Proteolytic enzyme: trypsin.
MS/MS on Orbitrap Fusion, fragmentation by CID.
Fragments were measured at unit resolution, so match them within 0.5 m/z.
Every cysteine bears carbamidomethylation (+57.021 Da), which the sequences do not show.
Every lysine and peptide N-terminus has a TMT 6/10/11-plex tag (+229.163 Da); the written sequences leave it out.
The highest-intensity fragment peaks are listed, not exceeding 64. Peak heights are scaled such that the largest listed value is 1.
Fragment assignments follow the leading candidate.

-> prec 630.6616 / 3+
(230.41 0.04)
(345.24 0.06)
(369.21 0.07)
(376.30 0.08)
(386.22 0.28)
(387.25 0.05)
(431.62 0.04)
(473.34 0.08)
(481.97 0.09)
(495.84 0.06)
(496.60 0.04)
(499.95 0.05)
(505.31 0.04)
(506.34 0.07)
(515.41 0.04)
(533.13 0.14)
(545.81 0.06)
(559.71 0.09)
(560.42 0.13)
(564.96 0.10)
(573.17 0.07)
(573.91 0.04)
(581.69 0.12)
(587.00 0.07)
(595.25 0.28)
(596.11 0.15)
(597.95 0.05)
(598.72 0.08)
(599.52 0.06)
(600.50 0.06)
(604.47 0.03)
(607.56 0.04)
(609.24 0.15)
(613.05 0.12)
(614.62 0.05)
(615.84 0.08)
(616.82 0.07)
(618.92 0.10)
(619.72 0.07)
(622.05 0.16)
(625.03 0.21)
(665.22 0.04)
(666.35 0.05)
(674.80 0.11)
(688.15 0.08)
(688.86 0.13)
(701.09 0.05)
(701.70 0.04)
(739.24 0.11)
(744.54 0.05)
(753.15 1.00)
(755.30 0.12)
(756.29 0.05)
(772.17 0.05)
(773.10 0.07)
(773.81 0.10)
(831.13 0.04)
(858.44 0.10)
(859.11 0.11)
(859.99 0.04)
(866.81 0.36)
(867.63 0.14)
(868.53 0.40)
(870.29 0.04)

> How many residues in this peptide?
11 residues in total.

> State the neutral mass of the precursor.
Evaluating 3 × (m/z − 1.00728) gives 1888.963 Da.

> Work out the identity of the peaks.
y3 (386.22), y10++ (773.81), b1 (345.24), b5++ (559.71), b7++ (688.86), b8++ (753.15), b10++ (858.44), y3-NH3 (369.21), b6++ or y9++ (595.25), precursor-H2O+++ (625.03), y3 iso1 (387.25)

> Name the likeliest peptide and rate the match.
* DKCQQAWEPNR - 0.98

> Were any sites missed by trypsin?
Missed after K2; count 1.

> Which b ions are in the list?
b1, b5, b7, b8 and b10.